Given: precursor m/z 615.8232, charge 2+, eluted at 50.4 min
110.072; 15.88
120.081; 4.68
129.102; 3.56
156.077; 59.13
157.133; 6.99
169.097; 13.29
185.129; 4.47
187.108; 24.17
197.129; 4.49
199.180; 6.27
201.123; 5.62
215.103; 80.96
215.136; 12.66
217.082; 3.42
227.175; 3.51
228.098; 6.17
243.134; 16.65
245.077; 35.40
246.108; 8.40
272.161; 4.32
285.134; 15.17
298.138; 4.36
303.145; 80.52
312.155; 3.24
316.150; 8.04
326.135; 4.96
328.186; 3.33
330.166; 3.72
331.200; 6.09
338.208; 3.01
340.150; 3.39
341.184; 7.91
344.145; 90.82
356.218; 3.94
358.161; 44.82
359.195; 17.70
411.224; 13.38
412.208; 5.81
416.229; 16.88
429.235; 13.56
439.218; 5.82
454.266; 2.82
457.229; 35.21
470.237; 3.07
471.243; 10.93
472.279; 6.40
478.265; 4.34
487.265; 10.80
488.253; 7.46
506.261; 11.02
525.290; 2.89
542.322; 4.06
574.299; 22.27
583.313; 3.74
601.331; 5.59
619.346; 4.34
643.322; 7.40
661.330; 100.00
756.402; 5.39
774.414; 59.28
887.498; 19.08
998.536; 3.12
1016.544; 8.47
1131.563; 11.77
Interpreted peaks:
y1: 156.08
y2: 303.15
y3: 416.23
y4: 487.27
y5: 574.30
y6: 661.33
y7: 774.41
y8: 887.50
y9: 1016.54
y10: 1131.56
b2: 215.10
b3: 344.15
b4: 457.23
y2-H2O: 285.13
y6-H2O: 643.32
y7-H2O: 756.40
y9-H2O: 998.54
b3-H2O: 326.14
b4-H2O: 439.22
a2: 187.11
a3: 316.15
a4: 429.24
int. AI-CO: 157.13
int. AI: 185.13
int. LI-CO: 199.18
int. IS: 201.12
int. DE-CO: 217.08
int. LI: 227.18
int. SSA-H2O: 228.10
int. EL: 243.13
int. DE: 245.08
int. SSA: 246.11
int. SAI: 272.16
int. ELI-H2O: 338.21
int. DEL-H2O: 340.15
int. ELI: 356.22
int. DEL: 358.16
int. ISSA: 359.20
int. DELI: 471.24
immonium H: 110.07
immonium F: 120.08
Match: VDELISSAIFH, 99%
Mods: none
Monoisotopic mass: 1229.6292 Da
Species: Homo sapiens
Observed mass: 1229.632 Da

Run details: The sample is from Homo sapiens. The peptide ions were fragmented by HCD.